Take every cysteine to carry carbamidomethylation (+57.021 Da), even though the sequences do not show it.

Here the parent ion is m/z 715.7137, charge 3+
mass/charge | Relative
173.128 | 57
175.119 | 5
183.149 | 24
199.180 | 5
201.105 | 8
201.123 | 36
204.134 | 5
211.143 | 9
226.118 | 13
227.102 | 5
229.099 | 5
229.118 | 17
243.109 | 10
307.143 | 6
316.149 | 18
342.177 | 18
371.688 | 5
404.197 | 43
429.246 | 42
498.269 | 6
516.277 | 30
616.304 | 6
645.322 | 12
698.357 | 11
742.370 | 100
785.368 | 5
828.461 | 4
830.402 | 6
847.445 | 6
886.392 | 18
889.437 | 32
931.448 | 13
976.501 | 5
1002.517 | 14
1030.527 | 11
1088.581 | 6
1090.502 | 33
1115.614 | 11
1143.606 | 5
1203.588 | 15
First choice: SLDPLYNQVLLFPESPQGK (prob. 0.99)
Modifications: none; Theoretical neutral mass: 2144.1154 Da; Mass error: +1.8 ppm; Cleavages seen: 11 of 18; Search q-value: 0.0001; Protein match: Regulating synaptic membrane exocytosis protein 4 (Rims4, P60191); Location: 176-194; Organism: Mus musculus
Peak annotations:
ion	m/z
y_2	204.13
y_4	429.25
y_5	516.28
y_6	645.32
y_7	742.37
y_7++	371.69
y_8	889.44
y_9	1002.52
y_10	1115.61
b_2	201.12
b_3	316.15
b_8	931.45
b_9	1030.53
b_10	1143.61
y_5-H2O	498.27
b_7-H2O	785.37
a_2	173.13
PL-CO internal	183.15
PL internal	211.14
PQ internal	226.12
PE internal	227.10
LD internal	229.12
NQ internal	243.11
NQV internal	342.18
PLYNQ internal	616.30

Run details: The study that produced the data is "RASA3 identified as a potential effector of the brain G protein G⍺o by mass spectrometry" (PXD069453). Species: Mus musculus. The study asks whether activated Gαo directly binds effector proteins in the brain. Gαo complexes were immunopurified from mouse brain lysates pretreated with GDP or GTPγS, with control IgG immunoprecipitations as negative controls, in triplicate, and analysed by LC-MS/MS to find proteins enriched with active Gαo. Recorded for this sample: material: whole brain lysate immunoprecipitate; treatment: anti-Gαo IP, GDP; dose: 100 µM nucleotide; extract: gel plug in-gel tryptic digest. Peptides were generated by digestion with trypsin. Instrument and fragmentation method: Q Exactive Plus, HCD.